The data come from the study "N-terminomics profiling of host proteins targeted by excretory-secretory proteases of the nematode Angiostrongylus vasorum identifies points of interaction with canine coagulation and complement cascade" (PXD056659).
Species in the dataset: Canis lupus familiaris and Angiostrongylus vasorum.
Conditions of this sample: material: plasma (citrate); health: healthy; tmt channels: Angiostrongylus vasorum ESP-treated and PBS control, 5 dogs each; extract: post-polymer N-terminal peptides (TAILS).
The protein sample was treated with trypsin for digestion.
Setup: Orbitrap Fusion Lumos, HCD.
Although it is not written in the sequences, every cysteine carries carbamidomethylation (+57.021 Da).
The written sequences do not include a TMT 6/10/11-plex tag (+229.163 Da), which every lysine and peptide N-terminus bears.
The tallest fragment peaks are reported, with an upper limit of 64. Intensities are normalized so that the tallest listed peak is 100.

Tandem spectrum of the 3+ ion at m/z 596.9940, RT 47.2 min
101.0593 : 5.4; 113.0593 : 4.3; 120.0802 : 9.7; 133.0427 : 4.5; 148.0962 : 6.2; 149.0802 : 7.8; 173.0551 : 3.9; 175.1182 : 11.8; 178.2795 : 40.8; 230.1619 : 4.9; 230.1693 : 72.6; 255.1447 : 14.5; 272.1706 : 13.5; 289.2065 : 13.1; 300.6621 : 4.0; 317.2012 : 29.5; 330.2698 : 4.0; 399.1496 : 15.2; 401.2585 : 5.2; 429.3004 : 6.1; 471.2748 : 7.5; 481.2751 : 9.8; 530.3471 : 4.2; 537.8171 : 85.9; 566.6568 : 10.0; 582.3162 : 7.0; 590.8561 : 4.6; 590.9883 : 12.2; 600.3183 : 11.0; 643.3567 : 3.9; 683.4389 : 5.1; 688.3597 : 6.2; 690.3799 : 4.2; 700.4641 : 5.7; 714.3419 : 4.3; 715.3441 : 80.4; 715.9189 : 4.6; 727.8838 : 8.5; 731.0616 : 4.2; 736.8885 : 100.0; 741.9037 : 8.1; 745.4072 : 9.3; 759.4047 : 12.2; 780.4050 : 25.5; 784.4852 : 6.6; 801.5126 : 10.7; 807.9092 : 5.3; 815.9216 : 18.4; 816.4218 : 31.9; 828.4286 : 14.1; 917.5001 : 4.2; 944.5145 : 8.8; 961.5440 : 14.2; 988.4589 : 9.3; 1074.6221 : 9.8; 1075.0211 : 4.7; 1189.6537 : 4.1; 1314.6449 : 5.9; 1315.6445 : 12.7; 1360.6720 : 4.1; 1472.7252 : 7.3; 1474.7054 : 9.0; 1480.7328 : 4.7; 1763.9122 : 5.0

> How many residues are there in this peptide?
It has 12 residues.

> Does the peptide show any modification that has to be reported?
The answer is no.

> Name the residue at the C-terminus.
Residue: arginine (R).

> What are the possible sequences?
SPGEDICTAKPR
Probability correct: 99%

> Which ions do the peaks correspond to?
- 133.0427: Imm-C(cam)
- 175.1182: y1
- 230.1693: intact tag
- 255.1447: y2-NH3
- 272.1706: y2
- 289.2065: a1
- 317.2012: b1
- 399.1496: int. PGED
- 401.2585: y5 2+
- 429.3004: int. AK
- 471.2748: b3
- 481.2751: y6 2+
- 530.3471: int. TAK
- 537.8171: y7 2+
- 590.9883: p-H2O 3+
- 600.3183: b4
- 683.4389: y4-NH3
- 688.3597: y10 2+
- 690.3799: int. CTAK
- 700.4641: y4
- 715.3441: b5
- 727.8838: y11-H2O 2+
- 736.8885: y11 2+
- 759.4047: b10 2+
- 784.4852: y5-NH3
- 801.5126: y5
- 828.4286: b6
- 944.5145: y6-NH3
- 961.5440: y6
- 988.4589: b7
- 1074.6221: y7
- 1189.6537: y8